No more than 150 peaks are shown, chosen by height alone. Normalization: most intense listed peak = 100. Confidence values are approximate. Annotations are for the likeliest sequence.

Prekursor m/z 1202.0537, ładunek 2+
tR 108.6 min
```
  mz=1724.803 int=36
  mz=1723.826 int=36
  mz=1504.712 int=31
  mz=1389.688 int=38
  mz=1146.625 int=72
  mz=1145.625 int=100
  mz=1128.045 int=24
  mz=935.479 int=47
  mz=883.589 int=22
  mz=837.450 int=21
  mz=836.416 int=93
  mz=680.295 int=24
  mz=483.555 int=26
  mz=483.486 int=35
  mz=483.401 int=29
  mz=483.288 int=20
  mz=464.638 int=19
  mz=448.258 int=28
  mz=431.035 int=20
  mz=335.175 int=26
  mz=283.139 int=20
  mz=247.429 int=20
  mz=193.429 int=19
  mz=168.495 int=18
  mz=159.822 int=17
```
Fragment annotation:
335.175: y3
448.258: y4
836.416: y8
935.479: y9
1145.625: y11
1389.688: y13
1723.826: y16
680.295: b7
283.139: b4-H2O
1146.625: y11 M+1
Call: AAASESYGYNEDPIVSSDVIGMK, probability 90%
Elemental formula: C103H159N25O39S; Monoisotopic mass: 2402.0948 Da; Precursor mass error: -0.8 ppm; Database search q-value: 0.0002; From protein: Glyceraldehyde 3-phosphate dehydrogenase domain protein (CLOSTASPAR_02116, C0CYN9); Protein positions: 190-212; Organism: [Clostridium] asparagiforme; Measured neutral mass: 2402.093 Da; Order not shown by the fragments: A1-Y7, G8-N10, E11-D12, P13-I14, S16-V19, G21-K23

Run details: Anaerobic cultures treated 4 h with 50 µM urolithin M6 or DMSO; cells pelleted, PBS-washed, sonicated in Tris/NaCl lysis buffer with protease inhibitors; soluble proteins analysed by untargeted LC-MS/MS on an Orbitrap Fusion. The proteins had been digested by trypsin. What were the spectra measured on? Orbitrap Fusion.